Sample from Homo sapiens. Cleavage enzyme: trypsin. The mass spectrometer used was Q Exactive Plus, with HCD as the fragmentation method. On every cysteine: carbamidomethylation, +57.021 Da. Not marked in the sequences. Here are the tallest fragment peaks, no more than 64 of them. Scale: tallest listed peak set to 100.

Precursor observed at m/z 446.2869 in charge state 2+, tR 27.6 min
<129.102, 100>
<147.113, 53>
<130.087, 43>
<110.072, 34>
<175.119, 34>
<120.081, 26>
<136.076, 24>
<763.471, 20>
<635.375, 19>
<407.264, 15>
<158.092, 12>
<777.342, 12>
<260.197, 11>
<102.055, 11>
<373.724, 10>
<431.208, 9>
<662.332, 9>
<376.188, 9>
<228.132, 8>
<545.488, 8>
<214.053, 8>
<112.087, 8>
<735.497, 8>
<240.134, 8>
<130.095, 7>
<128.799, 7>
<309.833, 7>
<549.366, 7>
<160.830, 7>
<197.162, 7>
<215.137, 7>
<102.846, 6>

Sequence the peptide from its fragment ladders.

Precursor at m/z 446.2869 and 2+, hence neutral mass 890.559 Da.

y fragments, read from the C-terminus, starting with one water and one proton (19.018):
y1 147.113: +128.095 = K
y2 260.197: +113.084 = L/I
y3 407.264: +147.067 = F
y5 635.375: +228.111 = possibly D + L/I, or E + V, or M + P
y6 763.471: +128.096 = K
Delta mass, final y ion to intact peptide (MH+): 128.10 = K

So far the sequence reads KK[228.111]FLK, with masses in place of the unread parts. L = Leu or Ile.

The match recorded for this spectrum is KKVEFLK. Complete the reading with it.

VE accounts for the 228.111 gap (calc. 228.111).
The peptide's calculated mass is 890.559 Da.

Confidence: secure, 99%
Peak assignments:
- 147.113: y1+
- 260.197: y2+
- 407.264: y3+
- 635.375: y5+
- 763.471: y6+
- 129.102: y1-H2O+
- 130.087: y1-NH3+
- 373.724: y6-NH3++
- 376.188: VEF internal
- 102.055: Imm-E
- 120.081: Imm-F